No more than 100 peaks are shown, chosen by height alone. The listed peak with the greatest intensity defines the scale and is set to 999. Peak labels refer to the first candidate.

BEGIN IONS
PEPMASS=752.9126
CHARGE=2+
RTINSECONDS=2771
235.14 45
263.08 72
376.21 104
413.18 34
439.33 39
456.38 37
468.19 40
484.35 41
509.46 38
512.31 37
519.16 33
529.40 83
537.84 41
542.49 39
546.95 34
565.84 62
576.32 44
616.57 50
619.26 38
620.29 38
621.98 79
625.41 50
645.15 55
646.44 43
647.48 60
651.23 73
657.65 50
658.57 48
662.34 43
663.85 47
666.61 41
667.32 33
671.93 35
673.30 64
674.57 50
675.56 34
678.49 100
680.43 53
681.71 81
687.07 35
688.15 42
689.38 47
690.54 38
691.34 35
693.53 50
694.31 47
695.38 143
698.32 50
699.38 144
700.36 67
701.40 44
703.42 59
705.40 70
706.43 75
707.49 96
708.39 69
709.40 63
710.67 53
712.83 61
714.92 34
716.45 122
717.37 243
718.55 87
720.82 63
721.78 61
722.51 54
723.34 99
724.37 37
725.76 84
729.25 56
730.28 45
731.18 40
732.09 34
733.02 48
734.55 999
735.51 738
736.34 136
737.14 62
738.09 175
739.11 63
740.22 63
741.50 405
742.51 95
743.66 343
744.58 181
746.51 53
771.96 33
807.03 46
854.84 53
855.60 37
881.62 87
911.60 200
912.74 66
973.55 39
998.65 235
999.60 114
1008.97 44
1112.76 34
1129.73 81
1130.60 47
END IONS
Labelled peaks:
m/z 529.40: y4
m/z 741.50: y6 +PD
m/z 911.60: y8 +GL
m/z 998.65: y9 +S
m/z 1129.73: y10 +M
m/z 695.38: y12++ +FL
m/z 263.08: b2 +DF
m/z 376.21: b3 +L
m/z 651.23: b6 +MSG
m/z 576.32: b5-H2O
m/z 235.14: a2
m/z 743.66: parent-H2O++
m/z 742.51: y6 M+1
m/z 912.74: y8 M+1
m/z 999.60: y9 M+1
m/z 1130.60: y10 M+1
Candidate peptides:
1. DFLMSGLPDLLKR (confidence 99%)
Modifications: none; Calculated mass: 1503.8119 Da; Precursor error: -0.9 ppm; Backbone bonds with an ion: 8 of 12; Species: Homo sapiens; Stretches of unproven order: P8-D9, L10-R13

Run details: The biological source of the sample is Homo sapiens. Conditions of this sample: strain: HEK293T; material: nuclear extract; treatment: bait Strep-tagII-ATAD5; extract: Strep-Tactin pull-down. Protein digestion was performed with trypsin. Instrument = Orbitrap Fusion Lumos; fragmentation = CID. Fragment m/z values are accurate only to about 0.5.